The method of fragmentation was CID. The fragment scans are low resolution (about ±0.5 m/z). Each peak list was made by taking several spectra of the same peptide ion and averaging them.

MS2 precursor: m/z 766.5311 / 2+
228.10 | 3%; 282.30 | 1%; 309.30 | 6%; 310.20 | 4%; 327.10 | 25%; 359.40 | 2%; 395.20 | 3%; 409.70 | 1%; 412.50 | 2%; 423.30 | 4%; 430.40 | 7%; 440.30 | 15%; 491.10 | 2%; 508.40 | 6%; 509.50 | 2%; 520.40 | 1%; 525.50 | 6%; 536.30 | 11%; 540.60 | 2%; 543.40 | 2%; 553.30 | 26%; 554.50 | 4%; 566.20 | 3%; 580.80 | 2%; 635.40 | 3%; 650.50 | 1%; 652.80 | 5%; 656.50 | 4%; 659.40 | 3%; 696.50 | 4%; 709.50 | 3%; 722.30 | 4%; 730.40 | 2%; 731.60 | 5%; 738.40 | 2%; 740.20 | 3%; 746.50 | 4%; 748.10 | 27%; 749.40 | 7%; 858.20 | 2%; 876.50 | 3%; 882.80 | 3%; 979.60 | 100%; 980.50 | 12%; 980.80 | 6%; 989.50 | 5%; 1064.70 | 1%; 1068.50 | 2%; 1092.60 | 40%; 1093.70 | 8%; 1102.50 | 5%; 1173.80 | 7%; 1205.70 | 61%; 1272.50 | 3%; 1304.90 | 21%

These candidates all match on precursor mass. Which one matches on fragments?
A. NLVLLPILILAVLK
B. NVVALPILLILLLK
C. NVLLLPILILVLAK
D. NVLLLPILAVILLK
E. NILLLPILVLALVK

Answer: A

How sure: 99%
Labelled peaks: 359.40 y3+ | 430.40 y4+ | 543.40 y5+ | 656.50 y6+ | 979.60 y9+ | 1092.60 y10+ | 1205.70 y11+ | 1304.90 y12+ | 652.80 y12++ | 709.50 y13++ | 228.10 b2+ | 327.10 b3+ | 440.30 b4+ | 553.30 b5+ | 876.50 b8+ | 989.50 b9+ | 1102.50 b10+ | 1173.80 b11+ | 309.30 b3-H2O+ | 423.30 b4-NH3+ | 536.30 b5-NH3+ | 746.50 b7-NH3+ | 980.50 y9+ 13C | 1093.70 y10+ 13C